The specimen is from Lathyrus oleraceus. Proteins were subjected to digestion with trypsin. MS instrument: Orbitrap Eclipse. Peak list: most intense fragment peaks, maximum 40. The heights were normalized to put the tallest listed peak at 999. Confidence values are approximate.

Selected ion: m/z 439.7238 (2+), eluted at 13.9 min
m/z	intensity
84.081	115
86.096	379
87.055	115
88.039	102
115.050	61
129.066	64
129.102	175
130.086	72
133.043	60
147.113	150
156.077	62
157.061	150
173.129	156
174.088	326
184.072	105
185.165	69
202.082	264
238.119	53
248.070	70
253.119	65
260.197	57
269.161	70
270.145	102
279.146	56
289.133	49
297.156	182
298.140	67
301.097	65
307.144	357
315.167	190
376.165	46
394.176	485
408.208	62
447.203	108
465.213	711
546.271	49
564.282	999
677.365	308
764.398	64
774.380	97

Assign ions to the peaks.
147.113 y1 +K, 307.144 y2 +C(cam), 394.176 y3 +S, 465.213 y4 +A, 564.282 y5 +V, 677.365 y6 +I, 764.398 y7 +S, 202.082 b2 +NS, 315.167 b3 +I, 129.102 y1-H2O, 130.086 y1-NH3, 289.133 y2-H2O, 376.165 y3-H2O, 447.203 y4-H2O, 546.271 y5-H2O, 184.072 b2-H2O, 297.156 b3-H2O, 298.140 b3-NH3, 87.055 a1, 174.088 a2, 248.070 internal SC(cam), 84.081 imm. K-NH3, 86.096 imm. L/I, 133.043 imm. C(cam)

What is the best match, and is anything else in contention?
NSIVASC(cam)K
Assignment confidence: confident

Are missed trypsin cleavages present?
Missed cleavages: none.

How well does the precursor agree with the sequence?
The m/z calculates to 439.7237, so the error is +0.3 ppm.